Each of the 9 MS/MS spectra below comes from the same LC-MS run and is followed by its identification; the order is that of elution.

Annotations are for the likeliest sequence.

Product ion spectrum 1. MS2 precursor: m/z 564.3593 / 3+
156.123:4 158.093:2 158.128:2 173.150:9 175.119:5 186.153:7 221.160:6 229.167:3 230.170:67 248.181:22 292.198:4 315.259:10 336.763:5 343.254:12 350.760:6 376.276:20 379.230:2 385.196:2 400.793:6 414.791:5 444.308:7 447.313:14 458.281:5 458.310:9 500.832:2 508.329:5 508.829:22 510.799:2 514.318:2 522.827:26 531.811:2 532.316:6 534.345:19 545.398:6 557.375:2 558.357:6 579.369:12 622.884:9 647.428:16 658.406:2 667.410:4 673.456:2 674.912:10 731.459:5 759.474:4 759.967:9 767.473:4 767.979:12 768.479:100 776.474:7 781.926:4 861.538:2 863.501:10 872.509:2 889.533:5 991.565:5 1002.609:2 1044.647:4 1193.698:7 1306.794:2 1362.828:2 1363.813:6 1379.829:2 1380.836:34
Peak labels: 376.276 is y1 +K[TMT6plex], 447.313 is y2 +A, 534.345 is y3 +S, 647.428 is y4 +L, 776.474 is y5 +E, 863.501 is y6 +S, 991.565 is y7 +Q, 674.912 is y8++ +K[TMT6plex], 343.254 is b1 +[TMT6plex]-I, 350.760 is b2++ +K[TMT6plex], 414.791 is b3++ +Q, 458.310 is b4++ +S, 1044.647 is b5 +E, 522.827 is b5++, 579.369 is b6++ +L, 622.884 is b7++ +S, 658.406 is b8++ +A, 514.318 is b5-NH3++, 315.259 is a1, 558.357 is parent-H2O+++, 230.170 is whole tag
Match: [TMT6plex]-IK[TMT6plex]QSELSAK[TMT6plex] (very strong, 99%)
Observed mass: 1690.056 Da
Residues whose order the peaks leave open: none

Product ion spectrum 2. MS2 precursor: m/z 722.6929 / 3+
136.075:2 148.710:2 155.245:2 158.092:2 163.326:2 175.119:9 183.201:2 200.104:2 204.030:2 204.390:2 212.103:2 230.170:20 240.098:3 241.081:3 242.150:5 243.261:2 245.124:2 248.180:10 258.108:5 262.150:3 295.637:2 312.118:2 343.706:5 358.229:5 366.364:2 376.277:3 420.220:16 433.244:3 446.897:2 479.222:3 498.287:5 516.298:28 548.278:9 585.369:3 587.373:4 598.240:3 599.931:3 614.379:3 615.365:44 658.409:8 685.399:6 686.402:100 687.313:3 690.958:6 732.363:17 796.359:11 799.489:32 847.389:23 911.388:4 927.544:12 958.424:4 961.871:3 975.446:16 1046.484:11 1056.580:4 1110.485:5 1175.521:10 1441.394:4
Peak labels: 175.119 is y1 +R, 262.150 is y2 +S, 420.220 is y4 +GT, 548.278 is y5 +Q, 796.359 is y7 +TM[Oxidation], 911.388 is y8 +D, 1110.485 is y10 +AQ, 358.229 is b1 +[TMT6plex]-Q, 516.298 is b3 +GT, 615.365 is b4 +V, 686.402 is b5 +A, 799.489 is b6 +L, 927.544 is b7 +Q, 1056.580 is b8 +E, 158.092 is y1-NH3, 245.124 is y2-NH3, 732.363 is y7-CH4SO, 847.389 is y8-CH4SO, 975.446 is y9-CH4SO, 1046.484 is y10-CH4SO, 1175.521 is y11-CH4SO, 498.287 is b3-H2O, 587.373 is a4, 658.409 is a5, 200.104 is int. AQ, 240.098 is int. QE-H2O, 242.150 is int. LQ, 258.108 is int. QE, 230.170 is whole tag
Match: [TMT6plex]-QGTVALQEAQDTM[Oxidation]QGTSR (very strong, 99%)
Observed mass: 2165.057 Da
Residues whose order the peaks leave open: G2-T3, A9-Q10, T12-M13, G15-T16

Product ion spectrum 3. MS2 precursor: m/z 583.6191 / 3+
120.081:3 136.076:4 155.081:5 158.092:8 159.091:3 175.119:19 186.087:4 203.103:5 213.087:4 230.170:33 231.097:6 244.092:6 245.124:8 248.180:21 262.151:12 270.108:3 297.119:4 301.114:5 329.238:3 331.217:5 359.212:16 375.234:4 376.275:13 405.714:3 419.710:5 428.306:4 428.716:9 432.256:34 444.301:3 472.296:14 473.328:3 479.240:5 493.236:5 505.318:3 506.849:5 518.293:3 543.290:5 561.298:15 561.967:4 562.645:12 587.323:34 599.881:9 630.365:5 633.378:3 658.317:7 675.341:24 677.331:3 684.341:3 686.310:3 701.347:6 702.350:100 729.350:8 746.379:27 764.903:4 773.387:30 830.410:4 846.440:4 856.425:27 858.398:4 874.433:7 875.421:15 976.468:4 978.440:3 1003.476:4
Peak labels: 175.119 is y1 +R, 262.151 is y2 +S, 375.234 is y3 +L, 432.256 is y4 +G, 561.298 is y5 +E, 675.341 is y6 +N, 746.379 is y7 +A, 875.421 is y8 +E, 976.468 is y9 +T, 359.212 is b1 +[TMT6plex]-E, 472.296 is b2 +L, 587.323 is b3 +D, 702.350 is b4 +D, 773.387 is b5 +A, 874.433 is b6 +T, 1003.476 is b7 +E, 158.092 is y1-NH3, 245.124 is y2-NH3, 543.290 is y5-H2O, 658.317 is y6-NH3, 729.350 is y7-NH3, 858.398 is y8-NH3, 684.341 is b4-H2O, 856.425 is b6-H2O, 331.217 is a1, 444.301 is a2, 846.440 is a6, 186.087 is int. AN, 203.103 is int. TE-CO, 213.087 is int. TE-H2O, 231.097 is int. TE, 244.092 is int. NE, 301.114 is int. NEG, 230.170 is whole tag
Match: [TMT6plex]-ELDDATEANEGLSR (very strong, 99%)
Observed mass: 1747.835 Da
Residues whose order the peaks leave open: none

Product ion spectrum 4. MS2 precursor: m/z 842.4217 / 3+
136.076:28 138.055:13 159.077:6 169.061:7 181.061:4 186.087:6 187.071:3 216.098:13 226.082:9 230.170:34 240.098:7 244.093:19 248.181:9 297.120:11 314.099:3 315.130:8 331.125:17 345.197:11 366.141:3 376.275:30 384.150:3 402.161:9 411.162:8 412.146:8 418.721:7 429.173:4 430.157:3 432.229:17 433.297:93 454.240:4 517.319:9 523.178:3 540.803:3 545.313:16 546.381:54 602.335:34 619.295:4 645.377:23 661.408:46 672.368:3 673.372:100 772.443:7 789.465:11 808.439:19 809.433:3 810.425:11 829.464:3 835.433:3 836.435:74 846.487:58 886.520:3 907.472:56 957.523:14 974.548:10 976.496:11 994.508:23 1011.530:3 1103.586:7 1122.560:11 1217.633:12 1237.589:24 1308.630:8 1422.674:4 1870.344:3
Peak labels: 376.275 is y1 +K[TMT6plex], 433.297 is y2 +G, 546.381 is y3 +L, 661.408 is y4 +D, 789.465 is y5 +Q, 846.487 is y6 +G, 974.548 is y7 +Q, 1103.586 is y8 +E, 1217.633 is y9 +N, 345.197 is b1 +[TMT6plex]-D, 432.229 is b2 +S, 545.313 is b3 +L, 602.335 is b4 +G, 673.372 is b5 +A, 836.435 is b6 +Y, 907.472 is b7 +A, 994.508 is b8 +S, 1122.560 is b9 +Q, 1237.589 is b10 +D, 1308.630 is b11 +A, 1422.674 is b12 +N, 772.443 is y5-NH3, 829.464 is y6-NH3, 957.523 is y7-NH3, 976.496 is b8-H2O, 517.319 is a3, 645.377 is a5, 808.439 is a6, 159.077 is int. AS, 186.087 is int. AN, 187.071 is int. DA, 216.098 is int. SQ, 244.093 is int. QD, 315.130 is int. QDA, 331.125 is int. SQD, 402.161 is int. ASQD, 429.173 is int. QDAN, 430.157 is int. DANE, 136.076 is immonium Y, 230.170 is whole tag
Match: [TMT6plex]-DSLGAYASQDANEQGQDLGK[TMT6plex] (very strong, 99%)
Observed mass: 2524.243 Da
Residues whose order the peaks leave open: none

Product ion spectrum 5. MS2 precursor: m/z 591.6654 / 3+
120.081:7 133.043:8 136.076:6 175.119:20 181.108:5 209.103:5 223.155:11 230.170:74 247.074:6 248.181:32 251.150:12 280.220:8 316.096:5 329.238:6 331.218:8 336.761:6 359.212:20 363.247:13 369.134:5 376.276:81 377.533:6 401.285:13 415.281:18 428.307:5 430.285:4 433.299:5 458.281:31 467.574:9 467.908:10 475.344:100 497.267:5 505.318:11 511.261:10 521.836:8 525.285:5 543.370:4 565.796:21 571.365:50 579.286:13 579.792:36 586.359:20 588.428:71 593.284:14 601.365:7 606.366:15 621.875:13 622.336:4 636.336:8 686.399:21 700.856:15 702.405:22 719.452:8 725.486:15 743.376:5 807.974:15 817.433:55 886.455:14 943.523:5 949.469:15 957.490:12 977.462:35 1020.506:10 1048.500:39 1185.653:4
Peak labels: 376.276 is y1 +K[TMT6plex], 475.344 is y2 +V, 588.428 is y3 +L, 725.486 is y4 +H, 363.247 is y4++, 359.212 is b1 +[TMT6plex]-E, 458.281 is b2 +V, 571.365 is b3 +L, 702.405 is b4 +M, 817.433 is b5 +D, 977.462 is b6 +C[Carbamidomethyl], 1048.500 is b7 +A, 593.284 is b8++ +H, 331.218 is a1, 430.285 is a2, 543.370 is a3, 949.469 is a6, 1020.506 is a7, 181.108 is int. AH-CO, 209.103 is int. AH, 223.155 is int. HL-CO, 247.074 is int. MD, 251.150 is int. HL, 369.134 is int. C[Carbamidomethyl]AH, 133.043 is immonium C(cam), 230.170 is whole tag
Match: [TMT6plex]-EVLMDC[Carbamidomethyl]AHLVK[TMT6plex] (very strong, 99%)
Observed mass: 1771.974 Da
Residues whose order the peaks leave open: none
Likely co-fragmented peptide: [TMT6plex]-K[TMT6plex]LEVNEAELLR, 3+, precursor 591.36. Ions: 175.119 is y1, 401.285 is y3, 601.365 is y5, 943.523 is y8, 1185.653 is y10

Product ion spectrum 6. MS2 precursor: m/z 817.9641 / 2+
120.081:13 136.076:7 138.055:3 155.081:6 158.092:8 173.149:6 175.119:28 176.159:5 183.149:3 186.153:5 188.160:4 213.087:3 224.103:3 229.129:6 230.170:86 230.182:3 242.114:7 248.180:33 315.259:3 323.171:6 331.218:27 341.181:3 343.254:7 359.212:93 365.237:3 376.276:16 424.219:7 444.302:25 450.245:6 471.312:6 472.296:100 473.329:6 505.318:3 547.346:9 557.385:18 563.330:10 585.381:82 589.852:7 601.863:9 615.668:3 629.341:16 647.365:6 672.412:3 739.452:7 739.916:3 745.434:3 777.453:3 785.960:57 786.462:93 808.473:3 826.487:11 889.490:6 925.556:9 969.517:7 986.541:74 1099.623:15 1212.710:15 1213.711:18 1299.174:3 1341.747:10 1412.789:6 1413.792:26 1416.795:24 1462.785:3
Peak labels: 175.119 is y1 +R, 450.245 is y4 +GFA, 563.330 is y5 +L, 359.212 is b1 +[TMT6plex]-E, 472.296 is b2 +L, 585.381 is b3 +L, 739.452 is b5 +PG, 826.487 is b6 +S, 925.556 is b7 +V, 158.092 is y1-NH3, 229.129 is y2-NH3, 745.434 is y7-CH4SO, 889.490 is y9-CH4SO, 986.541 is y10-CH4SO, 1099.623 is y11-CH4SO, 1212.710 is y12-CH4SO, 808.473 is b6-H2O, 331.218 is a1, 444.302 is a2, 557.385 is a3, 785.960 is parent-CH4SO++, 155.081 is int. PG, 224.103 is int. PGS-H2O, 242.114 is int. PGS, 341.181 is int. PGSV, 120.081 is immonium F, 230.170 is whole tag, 786.462 is parent-CH4SO++ isotope, 1213.711 is y12-CH4SO isotope
Match: [TMT6plex]-ELLPGSVM[Oxidation]LGFAR (very strong, 99%)
Observed mass: 1633.914 Da
Residues whose order the peaks leave open: P4-G5, G10-A12

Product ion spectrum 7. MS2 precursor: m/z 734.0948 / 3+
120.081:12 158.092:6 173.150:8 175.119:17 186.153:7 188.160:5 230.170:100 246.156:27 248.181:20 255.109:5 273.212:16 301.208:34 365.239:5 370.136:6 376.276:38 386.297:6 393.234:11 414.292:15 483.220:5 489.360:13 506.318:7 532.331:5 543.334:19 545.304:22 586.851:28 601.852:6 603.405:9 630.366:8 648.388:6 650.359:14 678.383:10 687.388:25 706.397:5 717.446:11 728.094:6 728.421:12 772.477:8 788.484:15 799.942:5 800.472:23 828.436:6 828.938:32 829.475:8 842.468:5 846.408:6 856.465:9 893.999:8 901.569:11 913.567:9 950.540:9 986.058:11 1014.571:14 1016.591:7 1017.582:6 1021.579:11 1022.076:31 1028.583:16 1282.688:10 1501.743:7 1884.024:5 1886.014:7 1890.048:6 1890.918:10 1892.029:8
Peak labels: 376.276 is y1 +K[TMT6plex], 489.360 is y2 +L, 603.405 is y3 +N, 717.446 is y4 +N, 788.484 is y5 +A, 901.569 is y6 +L, 1016.591 is y7 +D, 586.851 is y8++ +R, 829.475 is y13++, 893.999 is y14++ +E, 950.540 is y15++ +I, 301.208 is b1 +[TMT6plex]-A, 414.292 is b2 +I, 543.334 is b3 +E, 630.366 is b4 +S, 687.388 is b5 +G, 800.472 is b6 +I, 1028.583 is b8 +LD, 650.359 is b10++ +RD, 856.465 is b14++, 1282.688 is b10-NH3, 273.212 is a1, 386.297 is a2, 772.477 is a6, 728.094 is parent-H2O+++, 728.421 is parent-NH3+++, 230.170 is whole tag
Match: [TMT6plex]-AIESGILDRDLANNLK[TMT6plex] (very strong, 99%)
Observed mass: 2199.263 Da
Residues whose order the peaks leave open: L7-D8

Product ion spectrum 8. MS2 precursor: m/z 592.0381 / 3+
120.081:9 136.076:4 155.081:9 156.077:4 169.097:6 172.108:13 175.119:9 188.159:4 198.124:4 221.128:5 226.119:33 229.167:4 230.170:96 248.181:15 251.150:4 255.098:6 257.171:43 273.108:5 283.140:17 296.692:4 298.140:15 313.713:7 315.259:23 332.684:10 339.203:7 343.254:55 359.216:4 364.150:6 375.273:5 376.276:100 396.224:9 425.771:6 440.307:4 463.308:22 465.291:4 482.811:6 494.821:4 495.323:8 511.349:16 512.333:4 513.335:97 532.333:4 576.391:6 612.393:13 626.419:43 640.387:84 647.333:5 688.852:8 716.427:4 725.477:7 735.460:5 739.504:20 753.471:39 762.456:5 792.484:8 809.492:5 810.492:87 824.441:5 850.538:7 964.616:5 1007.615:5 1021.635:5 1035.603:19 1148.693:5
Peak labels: 376.276 is y1 +K[TMT6plex], 513.335 is y2 +H, 257.171 is y2++, 626.419 is y3 +L, 313.713 is y3++, 739.504 is y4 +L, 964.616 is y6 +PQ, 482.811 is y6++, 1021.635 is y7 +G, 716.427 is y11++, 343.254 is b1 +[TMT6plex]-L, 440.307 is b2 +P, 511.349 is b3 +A, 640.387 is b4 +E, 753.471 is b5 +L, 810.492 is b6 +G, 1035.603 is b8 +PQ, 1148.693 is b9 +L, 495.323 is y2-H2O, 850.538 is y5-NH3, 425.771 is y5-NH3++, 735.460 is b5-H2O, 792.484 is b6-H2O, 315.259 is a1, 612.393 is a4, 725.477 is a5, 1007.615 is a8, 155.081 is int. GP, 169.097 is int. PA, 198.124 is int. PQ-CO, 226.119 is int. PQ, 251.150 is int. LH, 283.140 is int. GPQ, 298.140 is int. PAE, 339.203 is int. PQL, 396.224 is int. LGPQ, 230.170 is whole tag
Match: [TMT6plex]-LPAELGPQLLHK[TMT6plex] (very strong, 99%)
Observed mass: 1773.092 Da
Residues whose order the peaks leave open: P7-Q8

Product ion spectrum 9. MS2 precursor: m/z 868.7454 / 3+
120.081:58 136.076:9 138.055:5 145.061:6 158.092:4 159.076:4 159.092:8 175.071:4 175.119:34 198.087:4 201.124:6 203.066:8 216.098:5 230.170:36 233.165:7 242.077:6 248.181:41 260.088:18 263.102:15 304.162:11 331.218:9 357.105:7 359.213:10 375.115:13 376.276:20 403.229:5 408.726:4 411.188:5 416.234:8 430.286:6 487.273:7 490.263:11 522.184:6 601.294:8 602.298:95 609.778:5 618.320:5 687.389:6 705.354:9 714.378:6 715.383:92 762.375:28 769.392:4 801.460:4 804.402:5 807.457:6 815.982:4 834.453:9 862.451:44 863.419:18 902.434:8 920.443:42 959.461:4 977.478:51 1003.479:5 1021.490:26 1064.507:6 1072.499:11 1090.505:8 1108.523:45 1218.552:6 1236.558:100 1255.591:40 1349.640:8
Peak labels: 175.119 is y1 +R, 304.162 is y2 +E, 403.229 is y3 +V, 490.263 is y4 +S, 618.320 is y5 +Q, 705.354 is y6 +S, 762.375 is y7 +G, 863.419 is y8 +T, 920.443 is y9 +G, 1021.490 is y10 +T, 1108.523 is y11 +S, 1255.591 is y12 +F, 416.234 is b2 +[TMT6plex]-GE, 487.273 is b3 +A, 602.298 is b4 +D, 715.383 is b5 +L, 862.451 is b6 +F, 977.478 is b7 +D, 1064.507 is b8 +S, 1236.558 is b10 +GD, 1349.640 is b11 +I, 158.092 is y1-NH3, 601.294 is y5-NH3, 902.434 is y9-H2O, 1003.479 is y10-H2O, 1090.505 is y11-H2O, 959.461 is b7-H2O, 1218.552 is b10-H2O, 687.389 is a5, 834.453 is a6, 145.061 is int. SG, 159.076 is int. TG, 175.071 is int. DS-CO, 198.087 is int. SQ-H2O, 203.066 is int. DS, 216.098 is int. SQ, 242.077 is int. DSG-H2O, 260.088 is int. DSG, 263.102 is int. FD, 375.115 is int. DSGD, 120.081 is immonium F, 230.170 is whole tag
Match: [TMT6plex]-GEADLFDSGDIFSTGTGSQSVER (very strong, 99%)
Observed mass: 2603.214 Da
Residues whose order the peaks leave open: G1-E2, G9-D10

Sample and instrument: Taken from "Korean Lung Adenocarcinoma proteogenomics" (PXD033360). The origin of the sample is Homo sapiens. Sample conditions: material: lung tissue; clinical group: never-smoker lung adenocarcinoma without EGFR or ALK alteration; extract: tryptic peptides, high-pH reversed-phase fraction, global proteome; fraction: 19. Protease for the digest: trypsin. Acquisition details: instrument Q Exactive, fragmentation HCD.